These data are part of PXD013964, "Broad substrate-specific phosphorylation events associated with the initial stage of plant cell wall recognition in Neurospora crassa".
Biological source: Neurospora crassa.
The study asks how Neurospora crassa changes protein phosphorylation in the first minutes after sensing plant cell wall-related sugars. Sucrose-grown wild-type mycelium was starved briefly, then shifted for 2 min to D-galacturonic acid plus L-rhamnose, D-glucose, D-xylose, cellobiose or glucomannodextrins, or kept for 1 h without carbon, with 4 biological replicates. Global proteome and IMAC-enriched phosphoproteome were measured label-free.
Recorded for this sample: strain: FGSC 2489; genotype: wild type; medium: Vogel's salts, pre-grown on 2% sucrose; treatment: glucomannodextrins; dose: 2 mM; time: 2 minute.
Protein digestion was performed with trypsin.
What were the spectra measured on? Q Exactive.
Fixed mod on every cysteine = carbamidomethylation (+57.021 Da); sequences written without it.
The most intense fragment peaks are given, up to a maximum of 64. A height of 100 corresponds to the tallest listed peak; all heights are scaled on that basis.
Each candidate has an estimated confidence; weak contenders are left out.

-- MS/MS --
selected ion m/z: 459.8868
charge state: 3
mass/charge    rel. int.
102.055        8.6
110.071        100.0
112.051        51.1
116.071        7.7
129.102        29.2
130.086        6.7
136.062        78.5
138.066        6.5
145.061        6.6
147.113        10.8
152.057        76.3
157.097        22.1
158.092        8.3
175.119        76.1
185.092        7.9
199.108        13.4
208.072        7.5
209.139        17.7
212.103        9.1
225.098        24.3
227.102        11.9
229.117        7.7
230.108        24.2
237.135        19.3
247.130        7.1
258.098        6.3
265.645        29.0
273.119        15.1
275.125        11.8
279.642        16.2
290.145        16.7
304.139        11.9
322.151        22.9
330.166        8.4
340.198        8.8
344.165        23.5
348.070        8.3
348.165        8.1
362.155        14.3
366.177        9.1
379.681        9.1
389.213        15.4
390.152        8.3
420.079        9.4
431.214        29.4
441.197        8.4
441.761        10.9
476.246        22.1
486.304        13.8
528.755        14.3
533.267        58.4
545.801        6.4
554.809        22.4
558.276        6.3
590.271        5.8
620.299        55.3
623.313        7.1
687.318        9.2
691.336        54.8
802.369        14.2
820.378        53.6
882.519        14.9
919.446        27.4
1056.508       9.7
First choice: PSHHVEASGSVDR
Match confidence: confident
Modifications: none
Precursor mass error: -3.4 ppm
Bond coverage: 11 of 12
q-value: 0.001
Observed mass: 1376.639 Da
Ions assigned:
y1 +R 175.119
y2 +D 290.145
y3 +V 389.213
y4 +S 476.246
y5 +G 533.267
y6 +S 620.299
y7 +A 691.336
y8 +E 820.378
y9 +V 919.446
y10 +H 1056.508
y10++ 528.755
b2 +PS 185.092
b3 +H 322.151
b4++ +H 230.108
b5 +V 558.276
b5++ 279.642
b6 +E 687.318
b6++ 344.165
b7++ +A 379.681
y1-NH3 158.092
y2-NH3 273.119
y8-H2O 802.369
b3-H2O 304.139
b4-H2O 441.197
a2 157.097
SG internal 145.061
HV-CO internal 209.139
SH internal 225.098
VE internal 229.117
HV internal 237.135
HH-CO internal 247.130
HH internal 275.125
HVE-H2O internal 348.165
SHH internal 362.155
HVE internal 366.177
imm. E 102.055
imm. H 110.071